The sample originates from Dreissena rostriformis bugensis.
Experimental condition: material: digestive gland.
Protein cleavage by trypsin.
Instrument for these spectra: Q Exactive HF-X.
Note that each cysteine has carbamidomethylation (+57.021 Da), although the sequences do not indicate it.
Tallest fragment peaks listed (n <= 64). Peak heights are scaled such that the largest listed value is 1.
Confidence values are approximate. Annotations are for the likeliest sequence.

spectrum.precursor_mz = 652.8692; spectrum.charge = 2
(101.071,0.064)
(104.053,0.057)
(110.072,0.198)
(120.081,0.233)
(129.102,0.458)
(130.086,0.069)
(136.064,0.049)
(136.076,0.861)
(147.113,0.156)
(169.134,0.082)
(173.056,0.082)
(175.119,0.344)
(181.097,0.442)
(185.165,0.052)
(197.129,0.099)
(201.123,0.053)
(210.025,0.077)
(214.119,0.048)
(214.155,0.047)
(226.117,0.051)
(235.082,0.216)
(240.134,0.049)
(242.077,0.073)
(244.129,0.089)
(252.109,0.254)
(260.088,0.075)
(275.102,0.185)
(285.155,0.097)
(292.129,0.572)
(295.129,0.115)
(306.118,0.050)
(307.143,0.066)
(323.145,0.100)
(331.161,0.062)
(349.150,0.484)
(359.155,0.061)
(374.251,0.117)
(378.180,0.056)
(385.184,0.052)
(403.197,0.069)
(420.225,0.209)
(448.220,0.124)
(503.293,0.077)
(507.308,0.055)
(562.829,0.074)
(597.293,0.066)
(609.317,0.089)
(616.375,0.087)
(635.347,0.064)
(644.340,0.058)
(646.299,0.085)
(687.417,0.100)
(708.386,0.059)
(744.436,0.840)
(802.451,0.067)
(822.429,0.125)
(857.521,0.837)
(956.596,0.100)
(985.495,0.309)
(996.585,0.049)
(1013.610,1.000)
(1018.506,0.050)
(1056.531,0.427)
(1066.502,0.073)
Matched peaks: y10 at 1013.610, imm(Y) at 136.076, y7 at 744.436, y8 at 857.521, b2 at 292.129, b3 at 349.150, y1 at 175.119, b10-NH3 at 985.495, a4 at 420.225, b2-NH3 at 275.102, b4 at 448.220, y3 at 374.251, y9 at 956.596, y6 at 687.417, int(QGV) at 285.155, y5 at 616.375, y4 at 503.293, y11-NH3 2+ at 562.829, b8 at 802.451, imm(Q) at 101.071, y10 2+ at 507.308, y10-NH3 at 996.585
Proposed peptide: YQGVIGALEAKR
Probability: 99%
Elemental formula: C58H97N17O17 | Calculated mass: 1303.7248 Da | Backbone bonds with an ion: 9 of 11 | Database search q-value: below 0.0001 | From protein: Large ribosomal subunit protein uL13 (DPMN_051088, A0A9D4CH97) | Residues: 150-161 | Precursor neutral mass: 1303.724 Da